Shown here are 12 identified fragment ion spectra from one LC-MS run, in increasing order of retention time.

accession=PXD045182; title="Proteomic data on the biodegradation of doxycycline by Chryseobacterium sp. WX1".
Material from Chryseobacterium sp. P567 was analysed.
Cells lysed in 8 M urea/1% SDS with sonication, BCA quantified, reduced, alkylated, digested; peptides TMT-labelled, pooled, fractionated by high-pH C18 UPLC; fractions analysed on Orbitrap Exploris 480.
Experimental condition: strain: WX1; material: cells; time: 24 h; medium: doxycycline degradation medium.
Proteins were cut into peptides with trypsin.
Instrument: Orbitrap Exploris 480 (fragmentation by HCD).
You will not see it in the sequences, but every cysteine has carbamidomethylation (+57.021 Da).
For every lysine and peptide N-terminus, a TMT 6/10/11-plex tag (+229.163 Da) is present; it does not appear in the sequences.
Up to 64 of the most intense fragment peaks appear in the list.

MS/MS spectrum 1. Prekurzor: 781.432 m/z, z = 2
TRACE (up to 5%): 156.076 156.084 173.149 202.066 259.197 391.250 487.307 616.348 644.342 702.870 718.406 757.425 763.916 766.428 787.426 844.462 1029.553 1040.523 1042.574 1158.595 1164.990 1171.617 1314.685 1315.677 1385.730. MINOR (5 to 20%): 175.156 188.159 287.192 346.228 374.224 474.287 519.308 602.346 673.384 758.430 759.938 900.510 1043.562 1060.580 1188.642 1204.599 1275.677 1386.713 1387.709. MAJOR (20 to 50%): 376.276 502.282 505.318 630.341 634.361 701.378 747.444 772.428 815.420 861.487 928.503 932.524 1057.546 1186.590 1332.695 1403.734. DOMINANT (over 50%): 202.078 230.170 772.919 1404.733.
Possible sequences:
1. GSQQANLEEK, probability 0.99
Chemical formula: C60[13C]8H114N16[15N]2O23 | Theoretical neutral mass: 1560.8513 Da | Backbone bonds with an ion: 9 of 9 | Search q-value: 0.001 | Order taken from the database: none
Peak assignments: 230.170: intact tag, 772.919: parent-NH3++, 376.276: y1, 815.420: b6, 1057.546: b8, 505.318: y2, 630.341: b4, 772.428: parent-H2O++, 1186.590: b9, 634.361: y3, 932.524: y6, 701.378: b5, 502.282: b3, 861.487: y5, 928.503: b7, 747.444: y4, 374.224: b2, 1060.580: y7, 287.192: b1, 602.346: a4, 474.287: a3, 673.384: a5, 900.510: a7, 1275.677: y9, 346.228: a2, 1188.642: y8, 1043.562: y7-NH3, 1029.553: a8, 787.426: a6, 844.462: y5-NH3, 1040.523: b8-NH3, 1158.595: a9, 616.348: y3-H2O, 487.307: y2-H2O, 259.197: a1, 1042.574: y7-H2O, 1171.617: y8-NH3

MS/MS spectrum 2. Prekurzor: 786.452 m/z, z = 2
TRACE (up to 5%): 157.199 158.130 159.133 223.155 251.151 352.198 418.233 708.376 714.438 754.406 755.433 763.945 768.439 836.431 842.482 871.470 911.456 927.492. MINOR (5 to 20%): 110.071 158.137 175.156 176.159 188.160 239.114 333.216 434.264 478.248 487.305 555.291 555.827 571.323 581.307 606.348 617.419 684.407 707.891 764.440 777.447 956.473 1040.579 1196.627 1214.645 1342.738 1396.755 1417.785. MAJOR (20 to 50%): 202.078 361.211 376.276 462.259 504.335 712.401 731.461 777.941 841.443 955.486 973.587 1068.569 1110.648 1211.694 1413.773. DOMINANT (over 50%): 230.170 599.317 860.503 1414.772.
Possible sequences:
1. MTHIENIQK, probability 0.99
Chemical formula: C63[13C]8H120N16[15N]2O19S | Theoretical neutral mass: 1570.8907 Da | Backbone bonds with an ion: 8 of 8 | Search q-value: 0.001 | From protein: DUF4241 domain-containing protein (EU348_05215, A0A411DJS7) | Order taken from the database: none
Peak assignments: 230.170: intact tag, 860.503: y5, 599.317: b3, 376.276: y1, 504.335: y2, 361.211: b1, 973.587: y6, 462.259: b2, 712.401: b4, 731.461: y4, 955.486: b6, 1211.694: y8, 1110.648: y7, 1068.569: b7, 841.443: b5, 777.941: parent-NH3++, 617.419: y3, 777.447: parent-H2O++, 333.216: a1, 571.323: a3, 1196.627: b8, 110.071: imm(H), 239.114: internal TH, 555.827: y7++, 684.407: a4, 1040.579: a7, 581.307: b3-H2O, 606.348: y8++, 478.248: b6++, 434.264: a2, 352.198: internal THI, 714.438: y4-NH3, 223.155: internal HI-CO, 927.492: a6, 251.151: internal HI

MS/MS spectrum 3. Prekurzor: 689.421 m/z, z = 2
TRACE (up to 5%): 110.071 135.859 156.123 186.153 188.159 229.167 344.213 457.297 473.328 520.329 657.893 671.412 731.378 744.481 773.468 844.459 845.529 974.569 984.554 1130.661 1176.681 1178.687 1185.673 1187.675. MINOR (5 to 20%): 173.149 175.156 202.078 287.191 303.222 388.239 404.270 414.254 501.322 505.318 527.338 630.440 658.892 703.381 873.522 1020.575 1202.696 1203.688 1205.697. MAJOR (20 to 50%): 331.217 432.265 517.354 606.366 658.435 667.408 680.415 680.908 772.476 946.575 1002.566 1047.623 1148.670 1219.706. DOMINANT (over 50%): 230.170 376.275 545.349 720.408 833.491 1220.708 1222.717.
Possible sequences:
1. TTIINTEK, probability 0.99
Chemical formula: C55[13C]8H110N12[15N]2O19 | Theoretical neutral mass: 1376.8281 Da | Backbone bonds with an ion: 7 of 7 | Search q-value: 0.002 | Order taken from the database: none
Peak assignments: 230.170: intact tag, 545.349: b3, 720.408: y4, 833.491: y5, 376.275: y1, 432.265: b2, 658.435: b4, 331.217: b1, 1047.623: y7, 680.415: parent-H2O++, 680.908: parent-NH3++, 772.476: b5, 606.366: y3, 946.575: y6, 1002.566: b7, 517.354: a3, 505.318: y2, 303.222: a1, 873.522: b6, 527.338: b3-H2O, 404.270: a2, 703.381: y4-NH3, 414.254: b2-H2O, 630.440: a4, 974.569: a7, 984.554: b7-H2O, 744.481: a5, 845.529: a6

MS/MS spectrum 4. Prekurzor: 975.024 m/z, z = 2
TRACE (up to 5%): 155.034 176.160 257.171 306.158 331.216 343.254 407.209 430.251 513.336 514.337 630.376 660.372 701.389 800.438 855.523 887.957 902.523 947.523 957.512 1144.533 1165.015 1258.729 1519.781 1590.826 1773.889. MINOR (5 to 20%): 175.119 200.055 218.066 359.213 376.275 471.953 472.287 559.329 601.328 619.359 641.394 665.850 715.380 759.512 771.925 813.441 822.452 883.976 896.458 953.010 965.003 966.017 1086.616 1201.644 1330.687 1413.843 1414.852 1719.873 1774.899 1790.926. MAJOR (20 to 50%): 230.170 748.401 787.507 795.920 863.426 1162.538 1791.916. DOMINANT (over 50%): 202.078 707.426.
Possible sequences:
1. EAKPSDDEVLTMR, probability 0.99
Chemical formula: C77[13C]8H143N19[15N]2O28S | Theoretical neutral mass: 1948.0341 Da | Backbone bonds with an ion: 10 of 12 | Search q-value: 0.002 | Order taken from the database: P4-D6
Peak assignments: 1162.538: y10, 230.170: intact tag, 748.401: y6, 787.507: b3, 863.426: y7, 795.920: y12++, 175.119: y1, 1086.616: b6, 1201.644: b7, 966.017: parent-H2O++, 715.380: b9++, 619.359: y5, 771.925: b10++, 359.213: b1, 665.850: b8++, 813.441: b11-H2O++, 759.512: a3, 601.328: b7++, 1330.687: b8, 822.452: b11++, 1590.826: y12, 331.216: a1, 430.251: b2, 887.957: b12++, 1519.781: y11, 407.209: y3, 1144.533: y10-H2O, 306.158: y2

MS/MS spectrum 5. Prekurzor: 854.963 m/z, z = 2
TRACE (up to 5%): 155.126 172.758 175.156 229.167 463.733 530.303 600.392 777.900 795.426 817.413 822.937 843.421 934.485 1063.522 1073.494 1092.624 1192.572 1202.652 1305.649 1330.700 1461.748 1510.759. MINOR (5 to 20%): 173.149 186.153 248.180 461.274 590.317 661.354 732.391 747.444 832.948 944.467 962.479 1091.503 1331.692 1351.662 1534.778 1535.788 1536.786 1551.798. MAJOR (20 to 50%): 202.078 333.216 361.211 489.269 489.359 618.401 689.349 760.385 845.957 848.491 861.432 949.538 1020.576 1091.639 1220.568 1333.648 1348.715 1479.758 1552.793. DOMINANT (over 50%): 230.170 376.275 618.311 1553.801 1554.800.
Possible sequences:
1. MQEAATTEELK, probability 0.99
Chemical formula: C67[13C]8H127N15[15N]2O25S | Theoretical neutral mass: 1707.9119 Da | Backbone bonds with an ion: 10 of 10 | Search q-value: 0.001 | Order taken from the database: none
Peak assignments: 230.170: intact tag, 376.275: y1, 618.311: b3, 361.211: b1, 760.385: b5, 689.349: b4, 489.359: y2, 845.957: parent-H2O++, 949.538: y6, 489.269: b2, 1220.568: b9, 1020.576: y7, 618.401: y3, 1348.715: y10, 848.491: y5, 861.432: b6, 333.216: a1, 1333.648: b10, 747.444: y4, 590.317: a3, 962.479: b7, 461.274: a2, 661.354: a4, 1331.692: y10-NH3, 944.467: b7-H2O, 732.391: a5, 1192.572: a9, 843.421: b6-H2O, 1305.649: a10, 1330.700: y10-H2O, 600.392: y3-H2O, 934.485: a7, 1202.652: y9-H2O

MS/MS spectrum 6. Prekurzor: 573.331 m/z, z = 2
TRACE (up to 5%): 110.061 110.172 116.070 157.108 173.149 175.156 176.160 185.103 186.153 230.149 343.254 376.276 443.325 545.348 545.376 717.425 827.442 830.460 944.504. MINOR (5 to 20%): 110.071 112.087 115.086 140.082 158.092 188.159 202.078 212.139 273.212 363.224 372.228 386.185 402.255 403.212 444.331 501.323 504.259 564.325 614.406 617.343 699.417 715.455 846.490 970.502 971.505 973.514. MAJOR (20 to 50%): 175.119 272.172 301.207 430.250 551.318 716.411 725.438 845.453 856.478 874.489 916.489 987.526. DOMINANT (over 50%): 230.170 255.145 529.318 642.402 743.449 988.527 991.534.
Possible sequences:
1. AEVITMPR, probability 0.99
Chemical formula: C47[13C]4H89N12[15N]O14S | Theoretical neutral mass: 1144.6477 Da | Backbone bonds with an ion: 7 of 7 | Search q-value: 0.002 | Order taken from the database: none
Peak assignments: 743.449: b5, 255.145: y2-NH3, 529.318: b3, 642.402: b4, 230.170: intact tag, 430.250: b2, 725.438: b5-H2O, 175.119: y1, 716.411: y6, 272.172: y2, 874.489: b6, 845.453: y7, 301.207: b1, 856.478: b6-H2O, 273.212: a1, 617.343: y5, 158.092: y1-NH3, 112.087: imm(R-NH3), 564.325: parent-H2O++, 504.259: y4, 501.323: a3, 386.185: y3-NH3, 402.255: a2, 403.212: y3, 846.490: a6, 614.406: a4, 715.455: a5, 157.108: y1-H2O, 827.442: y7-H2O

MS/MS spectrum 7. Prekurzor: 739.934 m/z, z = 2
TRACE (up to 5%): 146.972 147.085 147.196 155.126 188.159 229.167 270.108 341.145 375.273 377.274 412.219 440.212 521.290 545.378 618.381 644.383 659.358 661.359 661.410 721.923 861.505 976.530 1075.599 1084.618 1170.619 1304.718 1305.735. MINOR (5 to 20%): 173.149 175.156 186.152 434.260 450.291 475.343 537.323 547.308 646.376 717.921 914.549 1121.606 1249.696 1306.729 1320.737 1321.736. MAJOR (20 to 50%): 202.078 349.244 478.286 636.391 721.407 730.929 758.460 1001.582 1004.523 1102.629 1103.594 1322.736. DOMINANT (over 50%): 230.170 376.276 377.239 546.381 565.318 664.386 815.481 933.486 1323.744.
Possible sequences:
1. FTSVGPDAVK, probability 0.99
Chemical formula: C62[13C]8H113N13[15N]2O19 | Theoretical neutral mass: 1477.8546 Da | Backbone bonds with an ion: 9 of 9 | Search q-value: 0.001 | Order taken from the database: none
Peak assignments: 230.170: intact tag, 815.481: y6, 546.381: y3, 376.276: y1, 933.486: b7, 565.318: b3, 664.386: b4, 377.239: b1, 721.407: b5, 1102.629: y9, 758.460: y5, 478.286: b2, 1001.582: y8, 349.244: a1, 1103.594: b9, 636.391: a4, 1004.523: b8, 730.929: parent-H2O++, 914.549: y7, 475.343: y2, 646.376: b4-H2O, 537.323: a3, 547.308: b3-H2O, 450.291: a2, 270.108: internal GPD, 1075.599: a9, 661.410: y4, 976.530: a8, 341.145: internal GPDA, 1084.618: y9-H2O, 644.383: y4-NH3

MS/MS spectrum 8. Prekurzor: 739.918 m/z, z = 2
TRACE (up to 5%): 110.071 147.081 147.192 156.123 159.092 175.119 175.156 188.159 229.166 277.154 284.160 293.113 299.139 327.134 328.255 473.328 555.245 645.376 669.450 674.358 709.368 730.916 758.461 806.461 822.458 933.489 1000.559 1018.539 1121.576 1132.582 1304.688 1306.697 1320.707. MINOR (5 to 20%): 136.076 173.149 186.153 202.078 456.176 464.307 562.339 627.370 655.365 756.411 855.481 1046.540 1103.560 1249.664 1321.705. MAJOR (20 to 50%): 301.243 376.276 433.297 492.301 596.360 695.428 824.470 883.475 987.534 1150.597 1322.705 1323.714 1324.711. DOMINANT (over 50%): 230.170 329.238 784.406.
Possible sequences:
1. VYYEVYGK, probability 0.99
Chemical formula: C66[13C]8H109N11[15N]2O18 | Theoretical neutral mass: 1477.8223 Da | Backbone bonds with an ion: 7 of 7 | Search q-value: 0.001 | From protein: Alpha/beta hydrolase (EU348_21040, A0A411DT76) | Order taken from the database: none
Peak assignments: 230.170: intact tag, 329.238: b1, 784.406: b4, 1150.597: y7, 596.360: y3, 301.243: a1, 492.301: b2, 433.297: y2, 883.475: b5, 695.428: y4, 987.534: y6, 824.470: y5, 376.276: y1, 655.365: b3, 1046.540: b6, 756.411: a4, 627.370: a3, 136.076: imm(Y), 464.307: a2, 855.481: a5, 456.176: internal YYE, 1103.560: b7, 1018.539: a6, 299.139: internal YY-CO, 730.916: parent-H2O++, 806.461: y5-H2O, 327.134: internal YY, 293.113: internal YE, 1132.582: y7-H2O, 555.245: internal YYEV

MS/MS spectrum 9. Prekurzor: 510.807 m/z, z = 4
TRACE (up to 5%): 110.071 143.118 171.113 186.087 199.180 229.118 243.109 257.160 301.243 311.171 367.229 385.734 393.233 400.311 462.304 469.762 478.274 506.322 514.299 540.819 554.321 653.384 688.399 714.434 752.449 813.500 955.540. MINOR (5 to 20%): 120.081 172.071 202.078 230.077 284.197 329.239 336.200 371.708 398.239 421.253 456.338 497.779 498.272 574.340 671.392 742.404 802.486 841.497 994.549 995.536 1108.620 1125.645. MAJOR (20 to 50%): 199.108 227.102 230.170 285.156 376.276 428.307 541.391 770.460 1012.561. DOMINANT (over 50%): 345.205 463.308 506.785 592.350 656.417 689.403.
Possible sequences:
1. VVLDNANGLLIPESK, probability 0.99
Chemical formula: C86[13C]8H160N20[15N]2O27 | Theoretical neutral mass: 2039.2032 Da | Backbone bonds with an ion: 14 of 14 | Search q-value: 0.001 | From protein: Efflux RND transporter periplasmic adaptor subunit (EU348_02270, A0A411DI33) | Order taken from the database: none
Peak assignments: 689.403: y4, 463.308: y2, 345.205: y4++, 592.350: y3, 656.417: b4, 428.307: b2, 770.460: b5, 1012.561: b8, 541.391: b3, 199.108: internal PE-CO, 376.276: y1, 230.170: intact tag, 227.102: internal PE, 285.156: internal NGL, 329.239: b1, 841.497: b6, 574.340: y3-H2O, 336.200: y4-H2O++, 995.536: b8-NH3, 1125.645: b9, 172.071: internal NG, 284.197: internal GLL, 398.239: internal NGLL, 671.392: y4-H2O, 230.077: internal DN, 1108.620: b9-NH3, 994.549: b8-H2O, 802.486: y5, 393.233: y5-NH3++, 955.540: b7, 301.243: a1, 506.322: y7-NH3++, 186.087: internal NA, 229.118: internal LD, 171.113: internal GL, 243.109: internal ANG, 752.449: b5-H2O, 143.118: internal GL-CO, 813.500: a6, 400.311: a2

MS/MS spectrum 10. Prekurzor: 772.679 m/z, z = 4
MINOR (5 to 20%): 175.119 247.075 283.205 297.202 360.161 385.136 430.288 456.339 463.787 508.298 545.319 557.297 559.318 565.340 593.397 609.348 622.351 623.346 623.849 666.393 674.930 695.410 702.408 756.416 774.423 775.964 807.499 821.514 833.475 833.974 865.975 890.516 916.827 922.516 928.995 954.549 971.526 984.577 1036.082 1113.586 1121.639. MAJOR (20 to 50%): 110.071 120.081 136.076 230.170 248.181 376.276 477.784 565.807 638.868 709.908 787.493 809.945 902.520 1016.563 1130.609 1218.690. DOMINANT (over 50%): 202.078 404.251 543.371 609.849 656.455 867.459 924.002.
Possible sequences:
1. ILHVDFYQLSDDKPVIM(ox)EVPVR, probability 0.90
Chemical formula: C136[13C]8H229N31[15N]2O39S | Theoretical neutral mass: 3086.6880 Da | Backbone bonds with an ion: 7 of 21 | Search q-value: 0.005 | From protein: Large ribosomal subunit protein bL25 (rplY, A0A1Z3W7D0) | Order taken from the database: I1-L2, V4-D5, L9-V21
Peak assignments: 404.251: b5++, 230.170: intact tag, 110.071: imm(H), 477.784: b6++, 136.076: imm(Y), 120.081: imm(F), 593.397: b3, 456.339: b2, 297.202: b3++, 175.119: y1, 623.849: b8++ isotope, 559.318: b7++, 807.499: b5, 623.346: b8++

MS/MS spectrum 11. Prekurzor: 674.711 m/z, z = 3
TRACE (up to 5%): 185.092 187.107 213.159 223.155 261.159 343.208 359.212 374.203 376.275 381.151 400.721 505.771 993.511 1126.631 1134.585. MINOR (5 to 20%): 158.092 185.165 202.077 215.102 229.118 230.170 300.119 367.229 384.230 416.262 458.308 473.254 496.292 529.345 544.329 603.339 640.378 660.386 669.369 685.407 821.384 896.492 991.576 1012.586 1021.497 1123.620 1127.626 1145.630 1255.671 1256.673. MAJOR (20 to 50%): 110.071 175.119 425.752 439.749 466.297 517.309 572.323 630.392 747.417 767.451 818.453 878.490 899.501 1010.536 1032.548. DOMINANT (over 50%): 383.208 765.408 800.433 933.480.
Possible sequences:
1. ENVLDVLNEHITQLR, probability 0.99
Chemical formula: C85[13C]4H149N24[15N]O28 | Theoretical neutral mass: 2021.1108 Da | Backbone bonds with an ion: 13 of 14 | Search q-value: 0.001 | Order taken from the database: Q13-L14
Peak assignments: 800.433: b5, 110.071: imm(H), 878.490: y7-H2O, 572.323: b3, 630.392: y5, 439.749: y7-H2O++, 517.309: y4, 899.501: b6, 175.119: y1, 767.451: y6, 1010.536: y8, 473.254: b2, 384.230: y6++, 896.492: y7, 685.407: b4, 1012.586: b7, 229.118: internal LD, 230.170: intact tag, 1123.620: y9, 603.339: y10-NH3++, 544.329: a3, 1256.673: b9 isotope, 1255.671: b9, 185.165: internal VL-CO, 215.102: internal DV, 1127.626: b8 isotope, 416.262: y3, 158.092: y1-NH3, 359.212: b1, 187.107: internal DV-CO, 1126.631: b8, 993.511: y8-NH3, 381.151: internal NEH, 213.159: internal VL, 505.771: y8++

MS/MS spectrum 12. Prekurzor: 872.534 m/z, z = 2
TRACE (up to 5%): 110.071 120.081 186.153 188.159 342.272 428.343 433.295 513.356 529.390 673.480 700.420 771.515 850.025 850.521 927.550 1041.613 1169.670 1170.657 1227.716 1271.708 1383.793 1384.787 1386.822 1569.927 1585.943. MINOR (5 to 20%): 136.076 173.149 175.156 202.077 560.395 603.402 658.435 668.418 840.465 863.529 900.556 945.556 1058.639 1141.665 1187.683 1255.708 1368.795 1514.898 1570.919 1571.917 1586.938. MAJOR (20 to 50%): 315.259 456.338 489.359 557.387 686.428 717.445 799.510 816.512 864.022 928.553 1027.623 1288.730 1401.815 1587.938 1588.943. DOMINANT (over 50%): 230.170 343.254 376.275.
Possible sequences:
1. ILTELEVNNLK, probability 0.99
Chemical formula: C73[13C]8H140N16[15N]2O23 | Theoretical neutral mass: 1743.0548 Da | Backbone bonds with an ion: 10 of 10 | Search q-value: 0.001 | From protein: Pseudouridine synthase (EU348_10845, A0A411DU56) | Order taken from the database: none
Peak assignments: 230.170: intact tag, 343.254: b1, 376.275: y1, 928.553: b6, 686.428: b4, 315.259: a1, 864.022: parent-NH3++, 456.338: b2, 1401.815: y10, 717.445: y4, 1288.730: y9, 816.512: y5, 799.510: b5, 489.359: y2, 1027.623: b7, 557.387: b3, 945.556: y6, 1058.639: y7, 603.402: y3, 863.529: parent-H2O++, 1187.683: y8, 1255.708: b9, 1141.665: b8, 1368.795: b10, 658.435: a4, 900.556: a6, 668.418: b4-H2O, 428.343: a2, 1384.787: y10-NH3, 771.515: a5, 700.420: y4-NH3, 927.550: y6-H2O, 1271.708: y9-NH3, 1041.613: y7-NH3, 1227.716: a9, 1170.657: y8-NH3, 1169.670: y8-H2O, 1383.793: y10-H2O, 529.390: a3